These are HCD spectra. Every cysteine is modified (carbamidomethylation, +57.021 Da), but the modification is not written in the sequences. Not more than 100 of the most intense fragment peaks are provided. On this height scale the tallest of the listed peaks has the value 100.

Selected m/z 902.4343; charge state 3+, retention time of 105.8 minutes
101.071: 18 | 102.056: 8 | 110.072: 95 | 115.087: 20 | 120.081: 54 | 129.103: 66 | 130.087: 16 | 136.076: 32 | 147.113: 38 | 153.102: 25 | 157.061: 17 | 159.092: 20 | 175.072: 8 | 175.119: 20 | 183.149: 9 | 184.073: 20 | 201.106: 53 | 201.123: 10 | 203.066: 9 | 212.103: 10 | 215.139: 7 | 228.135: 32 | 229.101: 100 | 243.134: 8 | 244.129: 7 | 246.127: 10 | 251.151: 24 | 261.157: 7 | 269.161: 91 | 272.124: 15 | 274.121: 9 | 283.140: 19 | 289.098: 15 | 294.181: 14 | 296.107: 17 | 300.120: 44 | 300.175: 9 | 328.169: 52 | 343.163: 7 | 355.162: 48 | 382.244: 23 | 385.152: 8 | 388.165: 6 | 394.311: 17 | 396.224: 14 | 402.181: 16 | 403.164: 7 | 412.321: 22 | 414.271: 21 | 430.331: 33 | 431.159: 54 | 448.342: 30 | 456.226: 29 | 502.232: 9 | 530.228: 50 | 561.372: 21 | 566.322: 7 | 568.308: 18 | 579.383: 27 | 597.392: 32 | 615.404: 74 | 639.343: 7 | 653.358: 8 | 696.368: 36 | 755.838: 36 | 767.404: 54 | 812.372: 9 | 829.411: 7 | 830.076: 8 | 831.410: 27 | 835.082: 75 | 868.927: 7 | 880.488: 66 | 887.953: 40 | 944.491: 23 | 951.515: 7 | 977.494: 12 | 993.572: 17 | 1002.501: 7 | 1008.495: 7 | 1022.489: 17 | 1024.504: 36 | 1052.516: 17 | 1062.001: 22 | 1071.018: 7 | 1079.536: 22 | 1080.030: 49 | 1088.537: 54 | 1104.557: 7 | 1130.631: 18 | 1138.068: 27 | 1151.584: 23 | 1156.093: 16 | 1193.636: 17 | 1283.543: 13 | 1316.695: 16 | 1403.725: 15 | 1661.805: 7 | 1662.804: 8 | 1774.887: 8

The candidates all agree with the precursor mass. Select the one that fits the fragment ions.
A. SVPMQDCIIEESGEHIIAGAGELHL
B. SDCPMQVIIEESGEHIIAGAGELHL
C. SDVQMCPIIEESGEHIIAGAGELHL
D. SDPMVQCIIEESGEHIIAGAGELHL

D

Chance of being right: 99%
Peak annotations: 110.072 imm. H | 269.161 y_2 | 835.082 y_23³⁺ | 880.488 y_9 | 1088.537 y_20²⁺ | 431.159 b_4 | 767.404 y_8 | 328.169 internal-PMV | 530.228 b_5 | 1080.030 y_20-NH3²⁺ | 300.120 b_3 | 887.953 y_17²⁺ | 1024.504 y_19²⁺ | 696.368 y_7 | 456.226 internal-PMVQ | 831.410 y_16²⁺ | 1138.068 y_21²⁺ | 251.151 y_2-H2O | 382.244 y_3 | 944.491 y_18²⁺ | 1079.536 y_20-H2O²⁺ | 101.071 imm. Q | 1130.631 y_11 | 568.308 y_5 | 993.572 y_10 | 1316.695 y_13 | 402.181 internal-QCI | 272.124 a_3 | 1403.725 y_14 | 502.232 a_5 | 203.066 b_2 | 1662.804 y_16 M+1 | 175.072 a_2 | 1774.887 y_17 | 102.056 imm. E | 639.343 y_6 | 403.164 a_4 | 1661.805 y_16 | 388.165 internal-VQC